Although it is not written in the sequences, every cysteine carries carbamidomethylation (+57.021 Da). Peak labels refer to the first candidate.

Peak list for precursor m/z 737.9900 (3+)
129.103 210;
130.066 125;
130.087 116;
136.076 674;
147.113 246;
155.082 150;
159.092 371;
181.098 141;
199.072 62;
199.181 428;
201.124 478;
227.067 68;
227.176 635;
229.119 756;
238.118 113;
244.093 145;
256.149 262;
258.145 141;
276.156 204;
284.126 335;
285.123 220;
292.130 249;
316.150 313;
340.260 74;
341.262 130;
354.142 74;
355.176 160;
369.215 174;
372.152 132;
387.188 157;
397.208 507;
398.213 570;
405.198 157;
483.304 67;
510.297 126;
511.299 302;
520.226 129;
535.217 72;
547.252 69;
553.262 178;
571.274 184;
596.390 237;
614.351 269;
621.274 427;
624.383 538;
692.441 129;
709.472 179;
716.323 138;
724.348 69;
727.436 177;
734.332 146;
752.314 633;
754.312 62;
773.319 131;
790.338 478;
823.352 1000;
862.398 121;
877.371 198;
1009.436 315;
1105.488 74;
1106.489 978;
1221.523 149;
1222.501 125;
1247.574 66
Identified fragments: 129.103 y(1)-18, 130.066 y(2)-17^2, 130.087 y(1)-17, 136.076 imm. Y, 147.113 y(1), 155.082 internal PG, 159.092 imm. W, 201.124 a(2), 229.119 b(2), 244.093 internal QD, 258.145 y(2)-18, 276.156 y(2), 292.130 internal YQ, 316.150 b(3), 355.176 internal PWA, 372.152 internal QQD, 387.188 y(3)-18, 405.198 y(3), 520.226 y(4), 535.217 internal YQQD, 547.252 internal PGTYQ, 553.262 b(6)-18, 571.274 b(6), 621.274 y(5), 716.323 b(7)-18, 734.332 b(7), 752.314 y(6), 823.352 y(7), 862.398 b(8), 1009.436 y(8), 1105.488 b(10), 1106.489 y(9), 1221.523 y(10)
Suggested sequence: VESPGTYQQDPWAMTDEEK picked at isotope +1, probability 90%
Elemental formula: C95H139N23O36S
Explained intensity: 57%
Cleavages seen: 15 of 18
Source protein: AH receptor-interacting protein (AIP, O00170)
Precursor neutral mass: 2210.948 Da (M+1 peak)

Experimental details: The sample originates from Homo sapiens. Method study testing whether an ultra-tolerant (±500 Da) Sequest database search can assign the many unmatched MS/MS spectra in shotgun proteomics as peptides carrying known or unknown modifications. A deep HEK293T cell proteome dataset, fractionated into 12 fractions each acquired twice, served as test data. Experimental condition: strain: HEK293T; material: cells; method: Q Exactive, data-dependent MS/MS. Proteins were cut into peptides with trypsin. Peptides were fragmented with HCD.